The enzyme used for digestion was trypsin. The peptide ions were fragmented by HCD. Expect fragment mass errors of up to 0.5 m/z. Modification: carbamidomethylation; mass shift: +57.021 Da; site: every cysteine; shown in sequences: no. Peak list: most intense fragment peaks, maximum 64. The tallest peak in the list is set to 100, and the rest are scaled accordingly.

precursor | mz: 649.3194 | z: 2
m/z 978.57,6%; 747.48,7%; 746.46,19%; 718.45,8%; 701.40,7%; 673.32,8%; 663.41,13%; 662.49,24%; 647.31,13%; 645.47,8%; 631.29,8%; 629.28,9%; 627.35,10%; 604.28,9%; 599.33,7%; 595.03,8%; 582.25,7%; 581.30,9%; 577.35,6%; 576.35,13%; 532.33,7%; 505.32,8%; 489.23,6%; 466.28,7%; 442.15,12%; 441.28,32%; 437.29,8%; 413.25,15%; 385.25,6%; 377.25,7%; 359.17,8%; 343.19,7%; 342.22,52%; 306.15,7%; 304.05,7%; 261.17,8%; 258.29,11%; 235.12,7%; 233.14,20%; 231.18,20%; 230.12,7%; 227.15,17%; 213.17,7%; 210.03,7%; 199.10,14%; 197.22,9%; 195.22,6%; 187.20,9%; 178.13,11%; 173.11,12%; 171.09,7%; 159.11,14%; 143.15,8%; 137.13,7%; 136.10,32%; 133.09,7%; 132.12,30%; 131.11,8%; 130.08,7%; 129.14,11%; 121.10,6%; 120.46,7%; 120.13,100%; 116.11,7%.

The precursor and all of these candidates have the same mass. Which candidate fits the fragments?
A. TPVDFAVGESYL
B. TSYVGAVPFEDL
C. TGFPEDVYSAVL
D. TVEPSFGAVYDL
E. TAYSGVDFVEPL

The answer is C. Number of matched b and y ions: 4 for A, 1 for B, 7 for C, 2 for D and 3 for E.

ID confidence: almost certain
Matched peaks:
| m/z | ion |
|---|---|
| 120.13 | F immonium |
| 131.11 | a2+ |
| 132.12 | y1+ |
| 136.10 | Y immonium |
| 159.11 | b2+ |
| 213.17 | y2-H2O+ |
| 231.18 | y2+ |
| 306.15 | b3+ |
| 385.25 | b4-H2O+ |
| 532.33 | b5+ |
| 629.28 | b6-H2O+ |
| 647.31 | b6+ |
| 746.46 | b7+ |
| 747.48 | b7+ iso1 |
| 978.57 | b9-H2O+ |